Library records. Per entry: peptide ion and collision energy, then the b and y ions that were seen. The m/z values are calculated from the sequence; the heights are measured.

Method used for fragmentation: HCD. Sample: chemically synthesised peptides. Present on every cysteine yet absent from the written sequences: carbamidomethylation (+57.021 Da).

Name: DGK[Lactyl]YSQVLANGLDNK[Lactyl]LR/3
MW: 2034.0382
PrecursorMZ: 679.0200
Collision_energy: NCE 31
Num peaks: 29
173.056 6 b2
175.119 65 y1
244.663 1 y3++
288.203 21 y2
359.198 4 y5++
373.172 100 b3
425.701 4 b7++
444.251 16 y7++
488.319 6 y3
501.272 10 y8++
536.235 27 b4
574.783 1 b10++
602.362 44 y4
603.293 2 b11++
623.267 6 b5
717.389 73 y5
751.326 21 b6
774.370 3 b14++
830.473 20 y6
850.394 42 b7
874.429 4 b15++
887.495 49 y7
963.478 3 b8
1001.537 56 y8
1072.575 41 y9
1148.558 4 b10
1185.659 9 y10
1205.580 3 b11
1284.727 1 y11

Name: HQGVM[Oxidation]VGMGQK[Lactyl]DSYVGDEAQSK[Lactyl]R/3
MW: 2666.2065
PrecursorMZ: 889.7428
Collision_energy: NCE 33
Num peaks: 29
175.119 18 y1
266.125 11 b2
323.146 4 b3
363.174 2 b7++
375.235 5 y2
422.215 12 b4
462.267 12 y3
531.265 2 y9++
569.250 7 b5
590.326 9 y4
621.292 10 b11++
661.363 14 y5
668.318 9 b6
725.340 6 b7
790.405 20 y6
856.380 11 b8
881.898 3 b16++
905.432 15 y7
906.424 7 y15++
913.402 3 b9
962.454 100 y8
1041.460 18 b10
1061.522 42 y9
1224.585 13 y10
1241.577 4 b11
1311.618 13 y11
1426.645 15 y12
1443.635 4 b13
1626.761 4 y13

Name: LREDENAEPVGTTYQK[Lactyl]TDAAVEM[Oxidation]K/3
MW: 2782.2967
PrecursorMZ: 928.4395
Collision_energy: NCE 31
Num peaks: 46
147.113 20 y1
212.099 1 y3++
294.148 17 y2
379.177 2 b6++
414.696 2 b7++
423.191 25 y3
479.217 3 b8++
514.262 1 b4
522.259 12 y4
527.744 6 b9++
540.766 1 y9++
577.278 5 b10++
593.296 22 y5
604.795 5 y10++
643.305 6 b5
656.312 3 b12++
664.333 8 y6
686.327 8 y11++
736.851 2 y12++
757.348 4 b6
779.360 14 y7
788.368 1 b14++
815.885 2 y14++
828.385 17 b7
852.397 1 b15++
880.408 25 y8
913.946 3 y16++
952.455 4 b16++
957.427 100 b8
1054.480 3 b9
1060.493 1 b18++
1080.524 14 y9
1096.011 1 b19++
1131.530 2 b20++
1153.548 16 b10
1208.583 8 y10
1210.570 6 b11
1311.618 6 b12
1371.646 16 y11
1412.665 2 b13
1472.694 5 y12
1575.729 1 b14
1630.763 1 y14
1703.787 4 b15
1729.831 1 y15
1826.884 1 y16

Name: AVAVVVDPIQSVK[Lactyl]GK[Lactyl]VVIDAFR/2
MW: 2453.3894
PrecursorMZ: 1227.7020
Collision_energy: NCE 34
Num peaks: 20
171.113 42 b2
175.119 25 y1
242.150 89 b3
322.187 5 y2
341.218 100 b4
393.224 57 y3
440.287 40 b5
508.251 19 y4
621.336 17 y5
654.382 7 b7
720.404 20 y6
819.472 12 y7
1019.588 7 y8
1076.610 43 y9
1276.726 33 y10
1375.794 14 y11
1462.826 23 y12
1590.885 18 y13
1801.022 57 y15
1916.049 16 y16

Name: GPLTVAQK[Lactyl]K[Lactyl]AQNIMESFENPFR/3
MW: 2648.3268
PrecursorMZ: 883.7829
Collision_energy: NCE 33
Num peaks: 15
155.081 16 b2
175.119 34 y1
268.166 18 b3
369.213 10 b4
419.240 21 y3
468.282 14 b5
533.283 23 y4
662.326 17 y5
809.394 11 y6
896.426 49 y7
1025.469 54 y8
1067.609 13 b9
1156.509 100 y9
1269.593 19 y10
1383.636 22 y11

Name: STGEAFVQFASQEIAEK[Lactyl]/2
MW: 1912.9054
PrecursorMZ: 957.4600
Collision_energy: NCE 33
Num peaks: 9
348.177 60 y2
419.214 51 y3
532.298 49 y4
593.257 30 b6
876.431 96 y7
947.468 73 y8
1094.536 100 y9
1222.595 71 y10
1321.663 76 y11

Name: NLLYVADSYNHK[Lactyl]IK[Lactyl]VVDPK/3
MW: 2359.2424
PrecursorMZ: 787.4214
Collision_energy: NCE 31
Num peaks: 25
147.113 12 y1
228.134 34 b2
244.166 100 y2
341.218 33 b3
359.193 5 y3
458.261 7 y4
504.282 2 b4
557.329 3 y5
603.350 1 b5
604.356 2 y9++
742.909 1 y11++
757.445 4 y6
786.425 2 y12++
789.414 3 b7
843.938 2 y13++
879.457 6 y14++
902.467 1 b14++
928.991 7 y15++
952.002 1 b15++
1010.523 8 y16++
1067.065 4 y17++
1070.646 1 y8
1107.576 1 b18++
1484.811 1 y11
1571.843 1 y12